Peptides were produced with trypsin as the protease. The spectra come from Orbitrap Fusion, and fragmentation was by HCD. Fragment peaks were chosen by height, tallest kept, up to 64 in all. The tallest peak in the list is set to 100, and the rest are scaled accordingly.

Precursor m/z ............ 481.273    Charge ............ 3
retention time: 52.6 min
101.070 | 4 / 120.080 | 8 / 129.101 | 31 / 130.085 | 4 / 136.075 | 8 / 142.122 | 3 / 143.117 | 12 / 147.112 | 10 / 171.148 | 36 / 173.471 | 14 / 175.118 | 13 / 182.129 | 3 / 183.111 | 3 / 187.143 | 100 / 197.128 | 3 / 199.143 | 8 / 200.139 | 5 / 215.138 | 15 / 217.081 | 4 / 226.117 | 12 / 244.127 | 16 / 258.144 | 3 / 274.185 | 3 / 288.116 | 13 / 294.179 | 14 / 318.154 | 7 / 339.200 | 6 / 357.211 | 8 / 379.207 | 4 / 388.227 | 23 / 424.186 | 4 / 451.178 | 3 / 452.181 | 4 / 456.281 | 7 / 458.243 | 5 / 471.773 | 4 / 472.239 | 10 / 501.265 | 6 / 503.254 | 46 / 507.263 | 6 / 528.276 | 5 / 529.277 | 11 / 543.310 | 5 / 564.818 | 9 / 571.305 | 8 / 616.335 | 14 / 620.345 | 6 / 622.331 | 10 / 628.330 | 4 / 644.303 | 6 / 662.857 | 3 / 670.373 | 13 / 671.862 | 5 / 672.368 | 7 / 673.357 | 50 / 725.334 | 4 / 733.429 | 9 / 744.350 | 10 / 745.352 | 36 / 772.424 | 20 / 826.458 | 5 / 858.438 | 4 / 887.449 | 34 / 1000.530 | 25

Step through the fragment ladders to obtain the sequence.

The precursor's neutral mass is 1440.797 Da, given m/z 481.273 and charge 3+.

y series (read from the C-terminus; start 19.018, water plus a proton):
y1 175.118: +156.100 = R
y2 274.185: +99.067 = V
y3 388.227: +114.042 = N
y4 503.254: +115.027 = D
y5 616.335: +113.081 = L/I
y6 673.357: +57.022 = G
y7 772.424: +99.067 = V
y8 887.449: +115.025 = D
y9 1000.530: +113.081 = L/I
Taking the last y ion from MH+ leaves 441.27 = a gap of unknown composition

b series read N-terminus first; origin at a proton (1.007):
b2 199.143: +198.136 = maybe V + V
b(n) 670.373: +471.230 = a gap of unknown composition
b(n) 826.458: +156.085 = a gap (could be R, or G + V, in either order)

From b 199.143, y 1000.530 and the neutral mass: 243.14 = a gap (could be D + K, or R + S, in either order)

That gives [gap 198.136][gap 243.14]LDVGLDNVR; these steps do not settle the rest. I and L are not distinguished.

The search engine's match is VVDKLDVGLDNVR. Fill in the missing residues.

Gap 198.136 -> VV (198.137)
Gap 243.14 -> DK (243.122)
Calculated mass 1440.794 Da; observed 1440.797 Da.

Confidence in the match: 0.99
Identified fragments: a2 = 171.15 | y1 = 175.12 | b2 = 199.14 | int. DK = 244.13 | y2 = 274.19 | int. DKL = 357.21 | y3 = 388.23 | int. VDKL = 456.28 | int. DKLD = 472.24 | y4 = 503.25 | y10^2 = 564.82 | y5 = 616.34 | y11^2 = 622.33 | y12-H2O^2 = 662.86 | b6 = 670.37 | y12^2 = 671.86 | y12^2 isotope = 672.37 | y6 = 673.36 | y7 = 772.42 | b8 = 826.46 | y8 = 887.45 | y9 = 1000.53